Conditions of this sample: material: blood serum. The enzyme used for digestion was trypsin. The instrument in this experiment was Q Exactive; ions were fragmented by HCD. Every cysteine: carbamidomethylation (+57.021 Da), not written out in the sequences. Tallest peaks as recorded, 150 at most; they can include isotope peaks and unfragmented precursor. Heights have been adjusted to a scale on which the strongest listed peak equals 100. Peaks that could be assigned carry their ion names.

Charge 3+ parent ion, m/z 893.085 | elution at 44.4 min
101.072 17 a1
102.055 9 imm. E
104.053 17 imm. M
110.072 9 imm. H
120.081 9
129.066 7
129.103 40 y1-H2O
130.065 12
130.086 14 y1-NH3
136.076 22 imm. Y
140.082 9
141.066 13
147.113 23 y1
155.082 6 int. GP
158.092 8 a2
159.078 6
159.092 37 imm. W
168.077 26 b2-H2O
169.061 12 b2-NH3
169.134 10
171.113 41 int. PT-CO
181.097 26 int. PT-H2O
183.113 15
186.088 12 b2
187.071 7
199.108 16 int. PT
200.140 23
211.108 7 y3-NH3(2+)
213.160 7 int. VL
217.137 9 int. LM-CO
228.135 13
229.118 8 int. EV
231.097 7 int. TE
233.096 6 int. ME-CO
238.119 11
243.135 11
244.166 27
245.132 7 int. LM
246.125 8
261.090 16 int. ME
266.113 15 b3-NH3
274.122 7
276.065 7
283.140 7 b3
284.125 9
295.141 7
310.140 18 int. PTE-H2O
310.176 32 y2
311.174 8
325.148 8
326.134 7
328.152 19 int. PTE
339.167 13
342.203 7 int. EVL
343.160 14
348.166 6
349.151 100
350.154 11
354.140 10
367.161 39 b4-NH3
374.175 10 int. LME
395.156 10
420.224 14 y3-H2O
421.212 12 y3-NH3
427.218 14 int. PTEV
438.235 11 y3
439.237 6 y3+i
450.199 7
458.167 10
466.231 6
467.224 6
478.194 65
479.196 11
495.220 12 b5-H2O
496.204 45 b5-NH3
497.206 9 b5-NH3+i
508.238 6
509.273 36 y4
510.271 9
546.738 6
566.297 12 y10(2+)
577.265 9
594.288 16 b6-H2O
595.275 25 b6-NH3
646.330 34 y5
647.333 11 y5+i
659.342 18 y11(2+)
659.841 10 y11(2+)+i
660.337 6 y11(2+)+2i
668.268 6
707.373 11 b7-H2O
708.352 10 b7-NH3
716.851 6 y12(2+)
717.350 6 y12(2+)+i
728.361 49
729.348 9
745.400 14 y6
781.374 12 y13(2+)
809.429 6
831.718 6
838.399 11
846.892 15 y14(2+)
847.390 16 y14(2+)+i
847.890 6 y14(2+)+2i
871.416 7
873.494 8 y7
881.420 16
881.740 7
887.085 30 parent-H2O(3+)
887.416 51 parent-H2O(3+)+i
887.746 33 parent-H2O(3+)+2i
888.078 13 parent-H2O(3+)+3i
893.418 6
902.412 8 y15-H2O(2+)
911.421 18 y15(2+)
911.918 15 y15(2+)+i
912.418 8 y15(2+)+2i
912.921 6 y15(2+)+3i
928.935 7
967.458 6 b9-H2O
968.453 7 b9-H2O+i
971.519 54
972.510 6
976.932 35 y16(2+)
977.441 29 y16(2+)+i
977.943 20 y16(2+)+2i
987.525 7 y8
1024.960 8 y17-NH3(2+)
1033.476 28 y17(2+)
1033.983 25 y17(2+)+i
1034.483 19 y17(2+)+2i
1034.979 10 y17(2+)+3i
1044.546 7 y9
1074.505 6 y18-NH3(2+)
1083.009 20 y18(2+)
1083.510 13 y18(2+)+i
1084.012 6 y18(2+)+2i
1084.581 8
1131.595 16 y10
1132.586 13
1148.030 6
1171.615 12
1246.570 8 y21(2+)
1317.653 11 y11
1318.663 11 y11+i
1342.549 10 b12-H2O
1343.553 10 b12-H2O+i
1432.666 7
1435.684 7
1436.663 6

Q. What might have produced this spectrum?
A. QGPTEVLMEMEDWSGNKVHAQYK
Estimated confidence: confident

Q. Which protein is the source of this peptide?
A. Fibrinogen beta chain (LOC106578170, A0A1S3NAJ7), residues 330 to 352 (not unique: other genes encoding it, 1).